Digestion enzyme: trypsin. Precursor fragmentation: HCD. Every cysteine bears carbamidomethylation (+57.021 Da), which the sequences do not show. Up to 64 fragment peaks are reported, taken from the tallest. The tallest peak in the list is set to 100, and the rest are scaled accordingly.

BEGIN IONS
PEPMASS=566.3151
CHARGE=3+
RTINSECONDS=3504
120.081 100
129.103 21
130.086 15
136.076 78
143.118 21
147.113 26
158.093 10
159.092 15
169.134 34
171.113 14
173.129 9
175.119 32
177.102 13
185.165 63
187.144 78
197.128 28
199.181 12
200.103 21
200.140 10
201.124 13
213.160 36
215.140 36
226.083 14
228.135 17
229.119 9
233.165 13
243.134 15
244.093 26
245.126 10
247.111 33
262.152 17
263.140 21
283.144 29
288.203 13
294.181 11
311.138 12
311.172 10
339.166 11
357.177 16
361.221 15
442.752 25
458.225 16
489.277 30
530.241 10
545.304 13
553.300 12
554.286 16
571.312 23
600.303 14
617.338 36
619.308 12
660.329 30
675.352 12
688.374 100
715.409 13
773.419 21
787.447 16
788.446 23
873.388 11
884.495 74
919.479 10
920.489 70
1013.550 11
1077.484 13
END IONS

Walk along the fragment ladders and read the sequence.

For the precursor at m/z 566.3151 in charge state 3+, the neutral mass is 1695.923 Da.

The y-ion series, read from the C-terminus, with a start of 19.018 (water plus a proton):
y1 175.119: +156.101 = R
y2 262.152: +87.033 = S
y3 361.221: +99.069 = V
y4 489.277: +128.056 = Q
y5 617.338: +128.061 = Q
y6 688.374: +71.036 = A
y7 787.447: +99.073 = V
y8 884.495: +97.048 = P
y9 1013.550: +129.055 = E
What is left from the last y ion to MH+: 683.38 = a gap, left open

The b series goes from the N-terminus, and its starting value is a proton (1.007):
b2 215.140: +214.133 = a gap that fits L/I + T (order open)
b4 458.225: +243.085 = a gap that fits D + Q, or E + N, or G + W (order open)
b5 571.312: +113.087 = L/I

The complement of y 1013.550 lies 113.08 from b 571.312: L/I

What the steps support is <gap 214.133><gap 243.085>LLEPVAQQVSR; they leave the rest open. L stands for leucine or isoleucine, which have the same mass.

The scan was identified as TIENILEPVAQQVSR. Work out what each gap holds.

214.133 Da is TI, whose residues add up to 214.132.
243.085 Da is EN, whose residues add up to 243.086.
Peptide mass: 1695.916 Da (calculated).

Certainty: 0.99
Marked peaks: y6+ 688.374, a2+ 187.144, y8+ 884.495, y5+ 617.338, b2+ 215.140, y1+ 175.119, y4+ 489.277, b2-H2O+ 197.128, y8++ 442.752, b5+ 571.312, y2+ 262.152, int. IEN 357.177, y7+ 787.447, b5-NH3+ 554.286, b4+ 458.225, y3+ 361.221, b5-H2O+ 553.300, int. IEN-H2O 339.166, y9+ 1013.550, y1-NH3+ 158.093, y2-NH3+ 245.126